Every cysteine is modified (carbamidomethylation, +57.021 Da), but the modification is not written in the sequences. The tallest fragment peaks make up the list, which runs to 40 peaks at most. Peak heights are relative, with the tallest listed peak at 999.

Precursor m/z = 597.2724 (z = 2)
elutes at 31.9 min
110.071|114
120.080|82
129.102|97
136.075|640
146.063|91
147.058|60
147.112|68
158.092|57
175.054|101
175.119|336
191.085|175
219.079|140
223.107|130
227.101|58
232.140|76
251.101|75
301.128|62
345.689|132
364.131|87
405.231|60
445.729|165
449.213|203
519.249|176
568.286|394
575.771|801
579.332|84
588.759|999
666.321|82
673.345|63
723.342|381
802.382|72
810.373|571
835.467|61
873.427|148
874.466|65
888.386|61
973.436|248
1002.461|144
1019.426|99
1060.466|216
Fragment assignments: {"a1": 147.058, "y1-NH3": 158.092, "b1": 175.054, "y1": 175.119, "y5^2": 345.689, "y3": 405.231, "y7^2": 445.729, "prec-NH3^2": 588.759, "y5-NH3": 673.345, "y6-NH3": 802.382, "y7-NH3": 873.427, "b7": 888.386, "y8-NH3": 1002.461, "b8": 1019.426}
Top hit: (+43.01)-MEAEREVMR
ID confidence: 0.85
Formula: C46H80N16O17S2; Error: -2.2 ppm; Bonds covered: 6 of 8; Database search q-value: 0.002; Organism: Mus musculus

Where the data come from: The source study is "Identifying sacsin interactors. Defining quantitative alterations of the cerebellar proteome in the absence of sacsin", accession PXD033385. Species in the dataset: Homo sapiens and Mus musculus. Experimental condition: strain: C57BL/6; material: cerebellum; genotype: Sacs knockout; extract: whole tissue lysate (8 M urea); method: Orbitrap Exploris 480. Protease: trypsin. Peptide fragmentation: HCD.